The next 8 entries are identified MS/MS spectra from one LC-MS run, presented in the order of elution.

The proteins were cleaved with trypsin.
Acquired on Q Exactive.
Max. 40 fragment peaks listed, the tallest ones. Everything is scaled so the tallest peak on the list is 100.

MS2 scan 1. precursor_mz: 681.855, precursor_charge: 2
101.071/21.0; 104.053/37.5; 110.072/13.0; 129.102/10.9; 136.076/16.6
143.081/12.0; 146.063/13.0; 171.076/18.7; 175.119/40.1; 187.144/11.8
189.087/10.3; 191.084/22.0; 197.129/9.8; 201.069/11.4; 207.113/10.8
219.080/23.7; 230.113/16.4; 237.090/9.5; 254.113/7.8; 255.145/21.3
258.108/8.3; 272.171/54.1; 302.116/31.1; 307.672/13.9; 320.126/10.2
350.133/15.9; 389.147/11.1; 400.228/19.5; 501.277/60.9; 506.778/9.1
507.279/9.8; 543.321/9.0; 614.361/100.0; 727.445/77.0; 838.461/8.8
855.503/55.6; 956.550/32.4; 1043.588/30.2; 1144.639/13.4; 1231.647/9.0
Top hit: MSTSTQIITQPR (secure)
Modified residues: none
Theoretical neutral mass: 1361.6973 Da
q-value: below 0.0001
Residues the ladder does not order: M1-S2
Assignments: imm(Q) at 101.071 | imm(M) at 104.053 | ST-H2O internal at 171.076 | y1 at 175.119 | ST internal at 189.087 | a2 at 191.084 | b2-H2O at 201.069 | b2 at 219.080 | TQ internal at 230.113 | y2-NH3 at 255.145 | y2 at 272.171 | b3-H2O at 302.116 | b3 at 320.126 | b4-H2O at 389.147 | y3 at 400.228 | y4 at 501.277 | y5 at 614.361 | y6 at 727.445 | y7 at 855.503 | y8 at 956.550 | y9 at 1043.588 | y10 at 1144.639

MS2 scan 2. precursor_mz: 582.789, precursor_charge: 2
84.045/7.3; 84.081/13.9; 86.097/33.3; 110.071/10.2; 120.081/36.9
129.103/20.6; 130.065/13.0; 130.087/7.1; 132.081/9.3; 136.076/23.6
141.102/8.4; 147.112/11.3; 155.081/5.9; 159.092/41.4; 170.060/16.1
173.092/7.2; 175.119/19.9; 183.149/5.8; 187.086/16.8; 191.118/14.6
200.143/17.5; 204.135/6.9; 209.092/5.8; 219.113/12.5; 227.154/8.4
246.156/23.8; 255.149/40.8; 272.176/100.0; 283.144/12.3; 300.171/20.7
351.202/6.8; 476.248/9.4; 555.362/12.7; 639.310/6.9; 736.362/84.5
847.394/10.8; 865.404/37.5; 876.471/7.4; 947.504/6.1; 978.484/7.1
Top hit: WIEPYTEAR (secure)
Modified residues: none
Theoretical neutral mass: 1163.5611 Da
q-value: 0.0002
Residues the ladder does not order: T6-E7
Assignments: imm(E-H2O) at 84.045 | imm(L/I) at 86.097 | imm(Y) at 136.076 | imm(W) at 159.092 | y1 at 175.119 | y2 at 246.156 | a2 at 272.176 | b2 at 300.171 | y4 at 476.248 | y5 at 639.310 | y6 at 736.362 | y7-H2O at 847.394 | y7 at 865.404 | y8 at 978.484

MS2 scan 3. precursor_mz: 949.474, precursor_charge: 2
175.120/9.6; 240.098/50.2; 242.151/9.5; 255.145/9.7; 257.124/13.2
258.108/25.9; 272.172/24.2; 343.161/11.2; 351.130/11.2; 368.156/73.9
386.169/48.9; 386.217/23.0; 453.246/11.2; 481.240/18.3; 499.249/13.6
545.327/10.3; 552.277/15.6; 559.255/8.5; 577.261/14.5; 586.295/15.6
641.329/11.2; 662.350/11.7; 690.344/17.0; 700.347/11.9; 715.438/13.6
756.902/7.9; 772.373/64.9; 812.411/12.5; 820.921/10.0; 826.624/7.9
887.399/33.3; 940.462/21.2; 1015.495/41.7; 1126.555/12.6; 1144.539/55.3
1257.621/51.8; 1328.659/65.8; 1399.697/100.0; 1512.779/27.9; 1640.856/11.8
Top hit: EQQIAALEKDWAENPR (secure)
Modified residues: none
Theoretical neutral mass: 1896.9330 Da
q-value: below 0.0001
Residues the ladder does not order: E1-Q2, A12-E13
Assignments: y1 at 175.120 | b2-H2O at 240.098 | QI internal at 242.151 | y2-NH3 at 255.145 | QQ internal at 257.124 | b2 at 258.108 | y2 at 272.172 | b3-H2O at 368.156 | b3 at 386.169 | y3 at 386.217 | b4-H2O at 481.240 | b4 at 499.249 | b5-H2O at 552.277 | EKDW internal at 559.255 | y5 at 586.295 | b6 at 641.329 | y12²⁺ at 700.347 | y13²⁺ at 756.902 | y6 at 772.373 | y14-NH3²⁺ at 812.411 | y14²⁺ at 820.921 | y7 at 887.399 | precursor-H2O²⁺ at 940.462 | y8 at 1015.495 | y9 at 1144.539 | y10 at 1257.621 | y11 at 1328.659 | y12 at 1399.697 | y13 at 1512.779 | y14 at 1640.856

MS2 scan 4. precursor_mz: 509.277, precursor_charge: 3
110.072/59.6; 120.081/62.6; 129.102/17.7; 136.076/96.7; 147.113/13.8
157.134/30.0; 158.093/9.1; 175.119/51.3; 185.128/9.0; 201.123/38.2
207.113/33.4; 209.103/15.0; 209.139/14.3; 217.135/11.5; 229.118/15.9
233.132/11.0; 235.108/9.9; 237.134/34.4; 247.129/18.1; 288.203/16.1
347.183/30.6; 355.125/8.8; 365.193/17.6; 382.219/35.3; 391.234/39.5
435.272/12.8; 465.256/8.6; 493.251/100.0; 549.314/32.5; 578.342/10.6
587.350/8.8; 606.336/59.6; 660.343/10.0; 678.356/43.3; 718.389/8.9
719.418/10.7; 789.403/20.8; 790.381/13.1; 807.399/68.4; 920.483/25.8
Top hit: HVQQLLEENFLR (secure)
Modified residues: none
Theoretical neutral mass: 1524.8049 Da
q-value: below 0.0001
Residues the ladder does not order: H1-V2
Assignments: imm(H) at 110.072 | imm(F) at 120.081 | y1-NH3 at 158.093 | y1 at 175.119 | a2 at 209.139 | b2 at 237.134 | b4²⁺ at 247.129 | y2 at 288.203 | b3-H2O at 347.183 | b3 at 365.193 | y3 at 435.272 | a4 at 465.256 | b4 at 493.251 | y4 at 549.314 | a5 at 578.342 | b5 at 606.336 | y5-H2O at 660.343 | y5 at 678.356 | b6 at 719.418 | y6 at 807.399 | y7 at 920.483

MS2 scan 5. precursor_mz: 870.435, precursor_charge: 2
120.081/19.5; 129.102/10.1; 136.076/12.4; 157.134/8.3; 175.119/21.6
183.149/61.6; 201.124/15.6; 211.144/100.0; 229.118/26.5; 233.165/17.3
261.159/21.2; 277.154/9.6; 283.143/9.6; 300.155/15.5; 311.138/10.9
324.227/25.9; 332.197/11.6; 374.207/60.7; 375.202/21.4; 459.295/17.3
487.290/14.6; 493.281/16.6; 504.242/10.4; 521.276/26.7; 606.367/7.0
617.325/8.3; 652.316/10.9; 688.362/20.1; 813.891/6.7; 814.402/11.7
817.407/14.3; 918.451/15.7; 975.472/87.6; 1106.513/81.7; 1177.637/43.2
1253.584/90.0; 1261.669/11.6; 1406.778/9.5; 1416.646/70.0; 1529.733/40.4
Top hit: IPLYFMGTEALEAER (secure)
Modified residues: none
Theoretical neutral mass: 1738.8600 Da
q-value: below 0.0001
Residues the ladder does not order: A13-E14
Assignments: imm(F) at 120.081 | imm(Y) at 136.076 | y1 at 175.119 | a2 at 183.149 | b2 at 211.144 | LY internal at 277.154 | YF-CO internal at 283.143 | YF internal at 311.138 | b3 at 324.227 | PLY internal at 374.207 | y3 at 375.202 | a4 at 459.295 | b4 at 487.290 | y4 at 504.242 | PLYF internal at 521.276 | y5 at 617.325 | PLYFM internal at 652.316 | y6 at 688.362 | y14²⁺ at 813.891 | y7 at 817.407 | y8 at 918.451 | y9 at 975.472 | y10 at 1106.513 | y11 at 1253.584 | y12 at 1416.646 | y13 at 1529.733

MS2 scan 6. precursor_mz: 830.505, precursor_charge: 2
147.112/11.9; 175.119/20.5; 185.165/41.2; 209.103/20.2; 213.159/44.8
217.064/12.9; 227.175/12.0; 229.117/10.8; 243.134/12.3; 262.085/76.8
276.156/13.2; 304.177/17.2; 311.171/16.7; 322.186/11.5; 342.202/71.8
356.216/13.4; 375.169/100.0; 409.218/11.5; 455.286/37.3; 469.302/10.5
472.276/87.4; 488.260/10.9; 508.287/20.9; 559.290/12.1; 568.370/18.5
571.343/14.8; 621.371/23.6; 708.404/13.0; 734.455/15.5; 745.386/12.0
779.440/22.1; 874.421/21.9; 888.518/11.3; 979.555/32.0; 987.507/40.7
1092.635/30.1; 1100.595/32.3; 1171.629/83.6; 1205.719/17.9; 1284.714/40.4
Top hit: IVELLLSIAHVPVEK (secure)
Modified residues: none
Theoretical neutral mass: 1658.9971 Da
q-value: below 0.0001
Residues the ladder does not order: I1-V2, S7-I8, P12-V13
Assignments: y1 at 147.112 | a2 at 185.165 | AH internal at 209.103 | b2 at 213.159 | LL internal at 227.175 | VE internal at 229.117 | EL internal at 243.134 | y2 at 276.156 | IAH internal at 322.186 | b3 at 342.202 | ELL internal at 356.216 | SIAH internal at 409.218 | b4 at 455.286 | ELLL internal at 469.302 | y4 at 472.276 | b5 at 568.370 | y5 at 571.343 | y6 at 708.404 | y7 at 779.440 | y9 at 979.555 | y10 at 1092.635 | y11 at 1205.719

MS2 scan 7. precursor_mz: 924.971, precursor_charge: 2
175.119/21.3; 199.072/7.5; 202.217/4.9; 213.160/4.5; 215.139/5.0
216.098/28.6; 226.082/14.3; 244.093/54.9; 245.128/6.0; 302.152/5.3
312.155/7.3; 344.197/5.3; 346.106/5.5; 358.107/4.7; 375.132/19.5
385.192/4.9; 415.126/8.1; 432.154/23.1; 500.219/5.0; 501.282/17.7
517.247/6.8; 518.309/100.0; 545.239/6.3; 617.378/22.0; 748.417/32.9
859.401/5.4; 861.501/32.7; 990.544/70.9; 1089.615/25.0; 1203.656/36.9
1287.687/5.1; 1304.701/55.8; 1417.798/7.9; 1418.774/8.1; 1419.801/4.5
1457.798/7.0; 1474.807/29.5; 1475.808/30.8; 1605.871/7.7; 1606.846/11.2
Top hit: NEMGLTNVEIMVPFVR (secure)
Modified residues: none
Theoretical neutral mass: 1847.9274 Da
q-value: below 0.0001
Residues the ladder does not order: N1-E2, P13-V15
Assignments: y1 at 175.119 | LT internal at 215.139 | a2 at 216.098 | b2-H2O at 226.082 | b2 at 244.093 | PF internal at 245.128 | MGL internal at 302.152 | VPF internal at 344.197 | b3-NH3 at 358.107 | b3 at 375.132 | b4-NH3 at 415.126 | b4 at 432.154 | y4-NH3 at 501.282 | a5 at 517.247 | y4 at 518.309 | b5 at 545.239 | y5 at 617.378 | y6 at 748.417 | b8 at 859.401 | y7 at 861.501 | y8 at 990.544 | y9 at 1089.615 | y10 at 1203.656 | y11-NH3 at 1287.687 | y11 at 1304.701 | y12 at 1417.798 | y13 at 1474.807 | y13+i at 1475.808

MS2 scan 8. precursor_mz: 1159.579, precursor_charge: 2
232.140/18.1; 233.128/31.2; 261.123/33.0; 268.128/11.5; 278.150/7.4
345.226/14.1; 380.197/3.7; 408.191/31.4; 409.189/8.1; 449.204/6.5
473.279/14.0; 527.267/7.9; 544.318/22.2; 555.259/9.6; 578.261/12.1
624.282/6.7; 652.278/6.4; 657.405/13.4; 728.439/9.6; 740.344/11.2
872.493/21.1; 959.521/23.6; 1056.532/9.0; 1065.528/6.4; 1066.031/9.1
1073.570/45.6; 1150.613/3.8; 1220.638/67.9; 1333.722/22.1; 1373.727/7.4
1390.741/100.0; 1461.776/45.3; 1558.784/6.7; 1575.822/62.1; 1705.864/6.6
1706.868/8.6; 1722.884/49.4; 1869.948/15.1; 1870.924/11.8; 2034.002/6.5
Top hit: TSPYFFNAGLFNSGSALAQLGR (secure)
Modified residues: none
Theoretical neutral mass: 2317.1491 Da
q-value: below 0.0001
Residues the ladder does not order: T1-S2, P3-Y4, G14-S15, G21-R22
Assignments: y2 at 232.140 | PY-CO internal at 233.128 | PY internal at 261.123 | b3-H2O at 268.128 | y3 at 345.226 | PYF internal at 408.191 | FFN internal at 409.189 | b4 at 449.204 | y4 at 473.279 | y5 at 544.318 | PYFF internal at 555.259 | b5-H2O at 578.261 | y6 at 657.405 | y7 at 728.439 | PYFFNA internal at 740.344 | y9 at 872.493 | y10 at 959.521 | y11-NH3 at 1056.532 | y20²⁺ at 1065.528 | y20²⁺+i at 1066.031 | y11 at 1073.570 | y12 at 1220.638 | y13 at 1333.722 | y14-NH3 at 1373.727 | y14 at 1390.741 | y15 at 1461.776 | y16-NH3 at 1558.784 | y16 at 1575.822 | y17-NH3 at 1705.864 | y17-NH3+i at 1706.868 | y17 at 1722.884 | y18 at 1869.948